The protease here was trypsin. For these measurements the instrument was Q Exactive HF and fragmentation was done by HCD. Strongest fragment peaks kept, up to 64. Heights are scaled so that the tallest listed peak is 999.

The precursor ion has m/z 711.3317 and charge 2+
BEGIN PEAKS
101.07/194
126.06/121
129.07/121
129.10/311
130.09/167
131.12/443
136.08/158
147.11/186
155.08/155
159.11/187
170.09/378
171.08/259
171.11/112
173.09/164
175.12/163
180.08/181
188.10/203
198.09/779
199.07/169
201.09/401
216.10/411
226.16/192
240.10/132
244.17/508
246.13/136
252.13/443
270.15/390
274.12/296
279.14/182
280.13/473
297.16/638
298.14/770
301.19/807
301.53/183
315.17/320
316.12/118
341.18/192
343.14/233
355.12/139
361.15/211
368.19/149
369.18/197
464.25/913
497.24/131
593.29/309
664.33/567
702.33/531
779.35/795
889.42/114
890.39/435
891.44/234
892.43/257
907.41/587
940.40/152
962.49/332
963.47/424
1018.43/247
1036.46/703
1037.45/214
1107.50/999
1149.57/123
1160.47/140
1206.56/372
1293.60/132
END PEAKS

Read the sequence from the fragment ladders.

Precursor m/z 711.3317, charge 2+, neutral mass 1420.649 Da.

Start at 19.018 (water plus a proton) and follow the y series from the C-terminus:
y1 147.11: +128.09 = K
y2 244.17: +97.06 = P
y3 301.19: +57.02 = G
y4 464.25: +163.06 = Y
y5 593.29: +129.04 = E
y6 664.33: +71.04 = A
y7 779.35: +115.02 = D
y8 907.41: +128.06 = Q
y9 1036.46: +129.05 = E
y10 1107.50: +71.04 = A
y11 1206.56: +99.06 = V
y12 1293.60: +87.04 = S
Final y -> MH+: 128.06 = Q

The b series is read from the N-terminus and starts from a proton (1.007):
b2 216.10: +215.09 = tentatively N + T, or Q + S, order unknown
b3 315.17: +99.07 = V

The spectrum is assigned to QSVAEQDAEYGPK, calculated mass 1420.647 Da.

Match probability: 99%
Assigned peaks:
y10 1107.50
y4 464.25
y3 301.19
y7 779.35
b2-H2O 198.09
b3-NH3 298.14
y9 1036.46
b3-H2O 297.16
y8 907.41
y6 664.33
p-H2O++ 702.33
y2 244.17
y8-NH3 890.39
b2 216.10
internal AE 201.09
y11 1206.56
b3 315.17
y1-H2O 129.10
y5 593.29
y9-H2O 1018.43
a2 188.10
b4-NH3 369.18
a1 101.07
y2-H2O 226.16
y1 147.11
b2-NH3 199.07
y1-NH3 130.09
internal AE-CO 173.09
Imm-Y 136.08
internal GP 155.08
b9-H2O 940.40
b4-H2O 368.19
b11-H2O 1160.47
y12 1293.60
b5-H2O 497.24
internal DAE 316.12
y8-H2O 889.42
internal VA 171.11